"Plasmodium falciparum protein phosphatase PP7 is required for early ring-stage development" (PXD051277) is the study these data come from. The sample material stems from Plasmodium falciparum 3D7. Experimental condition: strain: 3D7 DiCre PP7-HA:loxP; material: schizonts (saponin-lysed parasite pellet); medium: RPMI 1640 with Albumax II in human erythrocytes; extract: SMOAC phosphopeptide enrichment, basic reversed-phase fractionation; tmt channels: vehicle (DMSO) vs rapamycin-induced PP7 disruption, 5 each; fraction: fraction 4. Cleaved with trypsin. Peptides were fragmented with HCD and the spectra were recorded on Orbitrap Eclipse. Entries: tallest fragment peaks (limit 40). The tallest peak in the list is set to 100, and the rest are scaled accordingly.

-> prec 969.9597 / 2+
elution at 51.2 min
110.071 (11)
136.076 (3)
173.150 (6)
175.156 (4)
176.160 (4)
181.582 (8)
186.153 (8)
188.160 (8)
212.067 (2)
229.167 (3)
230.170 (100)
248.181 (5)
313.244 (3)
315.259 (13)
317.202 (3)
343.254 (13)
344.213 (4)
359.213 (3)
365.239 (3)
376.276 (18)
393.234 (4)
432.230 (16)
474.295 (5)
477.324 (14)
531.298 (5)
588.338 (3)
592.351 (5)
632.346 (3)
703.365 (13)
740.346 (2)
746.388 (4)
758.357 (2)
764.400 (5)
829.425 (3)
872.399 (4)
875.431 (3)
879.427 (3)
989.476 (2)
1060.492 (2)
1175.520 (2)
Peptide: (tmt)-LMNDQNDDGDDTK(tmt)
Reliability: almost certain
Not ruled out: nothing close
Modifications: a TMT 6/10/11-plex tag on the N-terminus and a TMT 6/10/11-plex tag on K13
Intensity explained: 62%
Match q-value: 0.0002
Source protein: Rhoptry-associated leucine zipper-like protein 1 (PF3D7_0722200, Q8IBN1)
Precursor neutral mass: 1937.905 Da
Ion assignments: 376.276 = y1; 477.324 = y2; 592.351 = y3; 764.400 = y5; 879.427 = y6; 343.254 = b1; 474.295 = b2; 588.338 = b3; 703.365 = b4; 1060.492 = b7; 1175.520 = b8; 746.388 = y5-H2O; 315.259 = a1; 230.170 = whole tag